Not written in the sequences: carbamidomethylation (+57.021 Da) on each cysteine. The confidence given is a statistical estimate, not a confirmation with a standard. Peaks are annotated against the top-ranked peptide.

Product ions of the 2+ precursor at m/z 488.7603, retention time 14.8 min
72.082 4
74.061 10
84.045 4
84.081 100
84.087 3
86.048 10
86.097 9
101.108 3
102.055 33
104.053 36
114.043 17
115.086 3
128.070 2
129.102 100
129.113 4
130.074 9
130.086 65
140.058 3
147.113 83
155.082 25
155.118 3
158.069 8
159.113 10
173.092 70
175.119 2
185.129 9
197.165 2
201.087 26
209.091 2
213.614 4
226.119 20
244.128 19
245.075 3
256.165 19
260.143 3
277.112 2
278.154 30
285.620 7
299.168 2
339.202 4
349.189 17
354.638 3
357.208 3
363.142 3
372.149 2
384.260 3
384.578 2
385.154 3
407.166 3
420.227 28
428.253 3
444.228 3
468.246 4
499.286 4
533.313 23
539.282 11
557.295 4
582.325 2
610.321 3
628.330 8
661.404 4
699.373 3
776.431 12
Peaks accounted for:
ion	m/z
y1+ +K	147.113
y2+ +M	278.154
y3+ +A	349.189
y4+ +A	420.227
y5+ +L	533.313
y6+ +K	661.404
y7+ +D	776.431
b2+ +AE	201.087
b5+ +DKL	557.295
b6+ +A	628.330
b7+ +A	699.373
y1-H2O+	129.102
y1-NH3+	130.086
y2-H2O+	260.143
y8-H2O++	444.228
b5-H2O+	539.282
b6-H2O+	610.321
a2+	173.092
internal LA	185.129
internal DK	244.128
internal ED	245.075
internal LAA	256.165
internal KLAA	384.260
internal DKLA	428.253
immonium E-H2O	84.045
immonium K-NH3	84.081
immonium L/I	86.097
immonium K	101.108
immonium E	102.055
immonium M	104.053
Putative peptide: AEDKLAAMK
Chance of being right: 0.99
Formula: C41H73N11O14S
Error: +0.1 ppm
Backbone bonds with an ion: 7 of 8
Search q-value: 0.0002
Measured neutral mass: 975.506 Da
Residues the ladder does not order: A1-E2

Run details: Source organism: Hyphomicrobium sp. MC8b. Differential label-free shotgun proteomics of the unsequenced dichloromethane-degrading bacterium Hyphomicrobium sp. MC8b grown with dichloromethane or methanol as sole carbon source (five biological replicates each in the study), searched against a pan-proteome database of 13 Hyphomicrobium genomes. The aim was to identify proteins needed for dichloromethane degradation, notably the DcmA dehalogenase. Cell pellets lysed in LDS buffer with bead beating; short SDS-PAGE, single gel band in-gel trypsin digestion; nanoLC C18 90-min gradient on Q Exactive HF, Top20 data-dependent HCD, label-free quantification. Experimental condition: strain: MC8b; material: cells; medium: mineral minimal medium; time: exponential phase; genome: PRJEB40967. The peptides come from proteins digested with trypsin. Instrument: Q Exactive HF.